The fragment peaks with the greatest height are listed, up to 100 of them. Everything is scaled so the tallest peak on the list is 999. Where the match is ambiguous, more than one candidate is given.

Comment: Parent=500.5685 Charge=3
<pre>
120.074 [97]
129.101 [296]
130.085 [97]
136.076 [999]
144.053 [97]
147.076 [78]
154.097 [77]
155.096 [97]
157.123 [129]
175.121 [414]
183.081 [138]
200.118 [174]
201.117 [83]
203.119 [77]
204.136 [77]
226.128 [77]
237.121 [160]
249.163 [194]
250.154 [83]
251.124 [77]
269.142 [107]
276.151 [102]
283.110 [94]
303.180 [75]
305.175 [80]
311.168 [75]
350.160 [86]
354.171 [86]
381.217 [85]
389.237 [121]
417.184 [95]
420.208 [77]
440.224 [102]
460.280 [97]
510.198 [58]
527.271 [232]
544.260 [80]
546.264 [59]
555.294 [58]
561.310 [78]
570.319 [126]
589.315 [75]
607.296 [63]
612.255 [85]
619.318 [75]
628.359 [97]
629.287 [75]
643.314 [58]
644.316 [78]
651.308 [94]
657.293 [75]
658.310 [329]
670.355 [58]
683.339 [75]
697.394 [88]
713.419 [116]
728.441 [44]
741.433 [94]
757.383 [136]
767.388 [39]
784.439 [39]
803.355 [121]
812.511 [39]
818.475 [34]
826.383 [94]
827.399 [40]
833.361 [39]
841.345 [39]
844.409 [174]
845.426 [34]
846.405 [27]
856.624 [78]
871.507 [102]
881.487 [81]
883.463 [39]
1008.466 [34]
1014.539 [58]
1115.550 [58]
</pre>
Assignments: 175.121: y1 +R, 303.180: y2 +Q, 527.271: y4 +SH, 658.310: y5 +M, 757.383: y6 +V, 844.409: y7 +S, 827.399: y7-NH3, 546.264: y9-NH3++, 249.163: a2, 136.076: imm. Y
Matches:
- YLDTYSVMSHQR - almost certain, 99%
Formula: C65H98N18O21S | Theoretical neutral mass: 1498.6875 Da | Precursor mass error: -2.5 ppm | Bond coverage: 6 of 11 | Source protein: Uncharacterized protein (Cgl1867, Q8NPE6) | Measured neutral mass: 1498.684 Da

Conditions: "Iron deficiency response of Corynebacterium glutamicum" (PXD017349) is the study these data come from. Organism: Corynebacterium glutamicum ATCC 13032. Conditions of this sample: strain: ATCC 13032; genotype: wild type; material: cells; medium: glucose minimal medium; time: late exponential phase; treatment: regular iron; dose: 36 µM iron. Cleaved with trypsin. Data acquired on TripleTOF 6600.